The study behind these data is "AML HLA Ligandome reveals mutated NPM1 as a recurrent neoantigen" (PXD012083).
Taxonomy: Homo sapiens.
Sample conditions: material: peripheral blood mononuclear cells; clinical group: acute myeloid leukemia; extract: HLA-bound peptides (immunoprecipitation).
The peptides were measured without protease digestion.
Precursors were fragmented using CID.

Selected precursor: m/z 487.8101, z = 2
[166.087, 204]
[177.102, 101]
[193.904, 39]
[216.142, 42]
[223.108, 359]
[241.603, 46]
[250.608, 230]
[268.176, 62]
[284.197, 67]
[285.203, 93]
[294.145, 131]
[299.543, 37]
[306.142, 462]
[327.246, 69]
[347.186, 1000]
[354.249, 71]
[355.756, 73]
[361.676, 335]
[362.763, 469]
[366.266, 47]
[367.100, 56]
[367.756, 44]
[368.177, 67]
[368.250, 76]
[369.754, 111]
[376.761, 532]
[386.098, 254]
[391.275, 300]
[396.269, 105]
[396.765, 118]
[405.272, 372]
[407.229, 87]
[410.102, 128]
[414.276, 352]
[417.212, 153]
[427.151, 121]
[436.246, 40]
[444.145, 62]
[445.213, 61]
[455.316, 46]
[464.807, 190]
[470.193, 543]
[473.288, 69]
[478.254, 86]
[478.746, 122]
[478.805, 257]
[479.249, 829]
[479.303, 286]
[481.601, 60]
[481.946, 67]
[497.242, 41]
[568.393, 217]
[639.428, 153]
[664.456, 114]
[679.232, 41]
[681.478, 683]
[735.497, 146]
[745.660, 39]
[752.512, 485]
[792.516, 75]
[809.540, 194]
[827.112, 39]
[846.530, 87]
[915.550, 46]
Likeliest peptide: KRLGLLAGF (confident)
Chemical formula: C46H79N13O10; Calculated monoisotopic mass: 973.6073 Da; Share of listed intensity explained: 37%; Cleavages seen: 5 of 8; Neutral mass: 973.606 Da
Peak assignments:
681.478: b6
376.761: b7^2
752.512: b7
405.272: b8^2
223.108: y2
479.303: prec-NH3^2
478.805: prec-H2O^2
568.393: b5
166.087: y1
809.540: b8
294.145: y3
664.456: b6-NH3
396.269: b8-H2O^2
285.203: b2
407.229: y4
368.250: b7-NH3^2
792.516: b8-NH3
284.197: internal-LGL
268.176: b2-NH3
367.756: b7-H2O^2